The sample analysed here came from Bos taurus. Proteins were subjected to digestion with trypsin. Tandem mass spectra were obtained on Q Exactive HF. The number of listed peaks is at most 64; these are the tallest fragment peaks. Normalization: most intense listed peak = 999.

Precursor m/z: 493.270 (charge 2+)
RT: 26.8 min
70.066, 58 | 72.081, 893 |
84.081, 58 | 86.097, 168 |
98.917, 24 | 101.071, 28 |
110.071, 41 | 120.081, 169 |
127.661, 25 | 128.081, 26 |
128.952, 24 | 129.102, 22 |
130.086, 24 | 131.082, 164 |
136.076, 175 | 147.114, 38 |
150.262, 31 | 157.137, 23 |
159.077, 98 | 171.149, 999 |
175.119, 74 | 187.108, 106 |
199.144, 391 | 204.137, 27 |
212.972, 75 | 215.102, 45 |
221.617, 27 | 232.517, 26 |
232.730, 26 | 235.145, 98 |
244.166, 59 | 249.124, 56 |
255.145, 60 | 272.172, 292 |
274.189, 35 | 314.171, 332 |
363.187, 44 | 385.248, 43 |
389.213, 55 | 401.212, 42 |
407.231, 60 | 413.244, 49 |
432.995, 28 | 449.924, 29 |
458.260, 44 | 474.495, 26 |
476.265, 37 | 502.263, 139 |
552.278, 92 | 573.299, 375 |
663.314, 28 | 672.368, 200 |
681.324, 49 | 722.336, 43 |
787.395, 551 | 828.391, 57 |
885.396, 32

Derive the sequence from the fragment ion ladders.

The precursor is at m/z 493.270, its charge is 2+, and its neutral mass is 984.525 Da.

y series, read from the C-terminus, starting from water plus a proton (19.018):
y1 175.119: +156.101 = R
y2 272.172: +97.053 = P
y3 401.212: +129.040 = E
y4 502.263: +101.051 = T
y5 573.299: +71.036 = A
y6 672.368: +99.069 = V
y7 787.395: +115.027 = D
Delta (MH+ - last y): 198.14 = perhaps V + V

b-ion ladder, read starting at the N-terminus, from a single proton (1.007):
b2 199.144: +198.137 = perhaps V + V
b3 314.171: +115.027 = D
b4 413.244: +99.073 = V

Reading, N- to C-terminus: [gap 198.137]DVATEPR (unresolved stretches are given as masses).

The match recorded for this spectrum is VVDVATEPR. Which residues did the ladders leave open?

VV weighs 198.137, for the gap of 198.137.
Calculated mass 984.524 Da; observed 984.525 Da.

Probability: 0.99
Fragment matches:
175.119 y1+
272.172 y2+
401.212 y3+
502.263 y4+
573.299 y5+
672.368 y6+
787.395 y7+
199.144 b2+
314.171 b3+
413.244 b4+
255.145 y2-NH3+
171.149 a2+
187.108 internal VD-CO
215.102 internal VD
70.066 P immonium
72.081 V immonium